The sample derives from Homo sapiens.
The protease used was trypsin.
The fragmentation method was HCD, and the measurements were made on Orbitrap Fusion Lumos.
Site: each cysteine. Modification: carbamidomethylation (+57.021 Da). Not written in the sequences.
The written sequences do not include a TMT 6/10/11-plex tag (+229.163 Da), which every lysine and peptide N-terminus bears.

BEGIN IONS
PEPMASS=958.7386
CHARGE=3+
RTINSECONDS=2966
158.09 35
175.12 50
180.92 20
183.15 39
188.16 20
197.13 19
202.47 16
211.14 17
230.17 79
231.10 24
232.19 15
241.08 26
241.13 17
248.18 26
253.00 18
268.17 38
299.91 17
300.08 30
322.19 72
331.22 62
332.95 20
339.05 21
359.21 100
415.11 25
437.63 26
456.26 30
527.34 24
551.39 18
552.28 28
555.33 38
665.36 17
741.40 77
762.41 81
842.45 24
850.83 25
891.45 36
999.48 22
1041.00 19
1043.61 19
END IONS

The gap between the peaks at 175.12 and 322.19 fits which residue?
The residue mass of phenylalanine (F) is 147.07, which matches the gap of 147.07.

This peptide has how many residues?
It contains 22 residues.

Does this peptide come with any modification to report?
Reportable modification: yes; phosphorylation on S11.

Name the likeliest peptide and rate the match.
EPVADEEEEDS(+79.97)DDDVEPITEFR
Match confidence: near certain, 99%
Also possible: n/a

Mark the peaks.
y1-NH3 158.09, y1 175.12, int PI-CO 183.15, int PV 197.13, int PI 211.14, tag ion 230.17, int TE 231.10, int PVA 268.17, y2 322.19, a1 331.22, b1 359.21, b2 456.26, a3 527.34, y4 552.28, b3 555.33, y5 665.36, b5 741.40, y6 762.41, y7 891.45, b7 999.48

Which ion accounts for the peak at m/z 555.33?
m/z: 555.33 | Ion: b3 | Description: the first 3 residues (EPV), charge 1+